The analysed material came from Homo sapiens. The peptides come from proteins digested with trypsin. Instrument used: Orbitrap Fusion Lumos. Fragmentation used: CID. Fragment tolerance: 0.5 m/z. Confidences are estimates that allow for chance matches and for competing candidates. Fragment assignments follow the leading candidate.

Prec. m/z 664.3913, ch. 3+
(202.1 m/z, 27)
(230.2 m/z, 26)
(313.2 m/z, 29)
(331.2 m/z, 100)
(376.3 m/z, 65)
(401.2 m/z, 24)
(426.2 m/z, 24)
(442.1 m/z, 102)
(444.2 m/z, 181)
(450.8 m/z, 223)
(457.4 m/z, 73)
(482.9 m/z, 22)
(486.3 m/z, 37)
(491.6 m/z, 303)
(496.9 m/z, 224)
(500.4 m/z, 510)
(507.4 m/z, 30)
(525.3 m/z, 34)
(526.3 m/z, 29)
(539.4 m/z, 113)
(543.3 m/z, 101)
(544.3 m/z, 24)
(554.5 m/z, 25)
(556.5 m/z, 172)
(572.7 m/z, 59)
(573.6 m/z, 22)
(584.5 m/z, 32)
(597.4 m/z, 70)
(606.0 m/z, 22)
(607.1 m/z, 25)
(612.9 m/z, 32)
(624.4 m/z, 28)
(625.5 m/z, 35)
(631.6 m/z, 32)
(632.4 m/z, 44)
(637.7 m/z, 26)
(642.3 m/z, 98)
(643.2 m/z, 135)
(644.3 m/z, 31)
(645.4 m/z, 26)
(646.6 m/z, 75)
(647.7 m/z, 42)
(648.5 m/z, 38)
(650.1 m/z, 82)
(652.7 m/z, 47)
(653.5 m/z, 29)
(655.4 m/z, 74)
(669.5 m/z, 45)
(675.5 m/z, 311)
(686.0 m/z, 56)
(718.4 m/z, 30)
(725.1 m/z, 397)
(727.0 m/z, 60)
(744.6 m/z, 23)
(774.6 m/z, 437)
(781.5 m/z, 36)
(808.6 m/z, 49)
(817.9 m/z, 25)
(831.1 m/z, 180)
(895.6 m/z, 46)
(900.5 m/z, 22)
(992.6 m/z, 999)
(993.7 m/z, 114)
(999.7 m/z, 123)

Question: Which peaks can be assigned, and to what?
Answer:
- y1 +K[TMT6plex], 376.3
- y2 +Y, 539.4
- y4 +LE, 781.5
- y6 +PN, 992.6
- y6++, 496.9
- y7++ +K[TMT6plex], 675.5
- y7+++, 450.8
- y8++ +V, 725.1
- y9++ +V, 774.6
- y10++ +I, 831.1
- b2 +NS, 202.1
- b3 +E, 331.2
- b4 +I, 444.2
- b5 +V, 543.3
- b6 +V, 642.3
- b7 +K[TMT6plex], 999.7
- b7++, 500.4
- b9++ +PN, 606.0
- b11++ +LE, 727.0
- b12++ +Y, 808.6
- b4-H2O, 426.2
- b5-H2O, 525.3
- b6-H2O, 624.4
- b5 isotope, 544.3
- y6 isotope, 993.7

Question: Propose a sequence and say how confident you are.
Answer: NSEIVVK[TMT6plex]PNLEYK[TMT6plex] 99%

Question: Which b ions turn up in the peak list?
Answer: b2, b3, b4, b5, b6, b7, b9, b11 and b12.

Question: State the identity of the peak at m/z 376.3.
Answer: The peak at m/z 376.3 comes from y1, that is, the last residue (K), charge 1+.

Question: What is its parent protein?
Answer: Pseudouridylate synthase PUS7L (PUS7L, Q9H0K6), residues 192 to 204.